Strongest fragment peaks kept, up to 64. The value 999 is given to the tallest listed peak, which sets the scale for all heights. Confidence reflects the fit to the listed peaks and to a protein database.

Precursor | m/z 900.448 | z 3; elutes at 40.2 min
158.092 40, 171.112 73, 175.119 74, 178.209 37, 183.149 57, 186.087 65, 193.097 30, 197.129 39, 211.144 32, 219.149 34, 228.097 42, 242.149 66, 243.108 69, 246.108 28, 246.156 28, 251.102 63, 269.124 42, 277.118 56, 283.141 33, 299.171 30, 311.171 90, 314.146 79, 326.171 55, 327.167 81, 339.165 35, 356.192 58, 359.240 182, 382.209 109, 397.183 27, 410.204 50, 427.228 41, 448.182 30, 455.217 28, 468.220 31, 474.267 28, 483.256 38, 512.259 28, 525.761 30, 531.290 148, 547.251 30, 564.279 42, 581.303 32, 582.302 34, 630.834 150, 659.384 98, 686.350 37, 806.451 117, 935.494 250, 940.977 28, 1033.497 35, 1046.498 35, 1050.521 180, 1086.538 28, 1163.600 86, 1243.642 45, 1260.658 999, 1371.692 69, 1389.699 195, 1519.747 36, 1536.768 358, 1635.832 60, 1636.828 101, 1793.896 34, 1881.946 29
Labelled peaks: 158.092 [y1-NH3+], 171.112 [b2+], 175.119 [y1+], 183.149 [PI-CO internal], 186.087 [AN internal], 211.144 [PI internal], 228.097 [SGT-H2O internal], 242.149 [b3+], 243.108 [GAN internal], 246.108 [SGT internal], 246.156 [y2+], 251.102 [YS internal], 277.118 [FE internal], 314.146 [GANA internal], 326.171 [PID internal], 339.165 [b4-NH3+], 356.192 [b4+], 359.240 [y3+], 410.204 [b5-NH3+], 427.228 [b5+], 474.267 [y4+], 525.761 [y9++], 531.290 [y5+], 581.303 [b7-H2O+], 582.302 [y10++], 630.834 [y11++], 659.384 [y6+], 686.350 [y12-H2O++], 806.451 [y7+], 935.494 [y8+], 940.977 [y17++], 1033.497 [y9-NH3+], 1046.498 [b12-H2O+], 1050.521 [y9+], 1086.538 [y20++], 1163.600 [y10+], 1260.658 [y11+], 1371.692 [y12-H2O+], 1389.699 [y12+], 1519.747 [y13-NH3+], 1536.768 [y13+], 1635.832 [y14+], 1636.828 [y14+ 13C], 1793.896 [y16+]
ID: LGANATAGYSGTVFEPIDEFKGDIAR
Reliability: high, 99%
Modified residues: none | Chemical formula: C120H183N31O40 | Calculated monoisotopic mass: 2698.3239 Da | Bond coverage: 21 of 25 | Protein match: Endonuclease I (Fjoh_4721, A5FAP8) | Location: 163-188 | Species: Flavobacterium johnsoniae | Measured neutral mass: 2698.322 Da

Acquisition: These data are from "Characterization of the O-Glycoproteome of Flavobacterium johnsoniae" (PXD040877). Species: Flavobacterium johnsoniae UW101. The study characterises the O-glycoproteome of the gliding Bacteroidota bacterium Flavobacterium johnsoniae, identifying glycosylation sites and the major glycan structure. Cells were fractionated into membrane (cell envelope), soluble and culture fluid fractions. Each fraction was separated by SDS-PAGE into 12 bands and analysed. The sample: strain: UW101; extract: SDS-PAGE gel bands, trypsin digest. The protein sample was treated with trypsin for digestion. The instrument was Orbitrap Fusion Lumos.